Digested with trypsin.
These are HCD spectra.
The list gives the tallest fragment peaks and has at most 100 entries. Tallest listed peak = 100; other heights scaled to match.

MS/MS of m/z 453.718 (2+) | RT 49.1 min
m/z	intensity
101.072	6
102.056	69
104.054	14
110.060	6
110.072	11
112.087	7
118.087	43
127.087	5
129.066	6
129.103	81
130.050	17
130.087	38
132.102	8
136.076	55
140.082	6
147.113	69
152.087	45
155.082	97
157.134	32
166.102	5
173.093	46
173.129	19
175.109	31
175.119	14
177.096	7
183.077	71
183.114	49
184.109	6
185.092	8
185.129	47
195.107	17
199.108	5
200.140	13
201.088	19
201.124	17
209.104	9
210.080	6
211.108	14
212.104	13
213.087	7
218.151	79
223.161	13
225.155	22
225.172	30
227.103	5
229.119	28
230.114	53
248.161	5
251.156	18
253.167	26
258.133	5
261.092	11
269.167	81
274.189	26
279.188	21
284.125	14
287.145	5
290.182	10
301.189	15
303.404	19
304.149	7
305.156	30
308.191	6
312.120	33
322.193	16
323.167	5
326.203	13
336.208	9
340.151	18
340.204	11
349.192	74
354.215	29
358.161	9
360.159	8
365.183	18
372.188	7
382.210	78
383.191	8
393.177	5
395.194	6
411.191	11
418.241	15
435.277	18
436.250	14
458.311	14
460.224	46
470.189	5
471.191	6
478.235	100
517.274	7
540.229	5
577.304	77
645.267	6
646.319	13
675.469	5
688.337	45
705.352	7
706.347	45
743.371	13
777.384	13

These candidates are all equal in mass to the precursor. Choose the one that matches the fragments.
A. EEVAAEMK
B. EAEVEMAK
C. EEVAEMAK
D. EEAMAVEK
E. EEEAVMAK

B; EAEVEMAK. b and y ions matched: 4 for A, 8 for B, 6 for C, 3 for D and 4 for E.

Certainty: confident
Annotation: a1 at 102.056, imm(M) at 104.054, y1-18 at 129.103, y1-17 at 130.087, y1 at 147.113, a2 at 173.093, b2-18 at 183.077, y2-18 at 200.140, b2 at 201.088, y2-17 at 201.124, y2 at 218.151, b3-18 at 312.120, internal-EVE-18 at 340.151, y3 at 349.192, internal-EVE at 358.161, internal-VEM at 360.159, b4-18 at 411.191, y4-18 at 460.224, y4 at 478.235, b5-18 at 540.229, y5 at 577.304, y6-18 at 688.337, y6 at 706.347, y7 at 777.384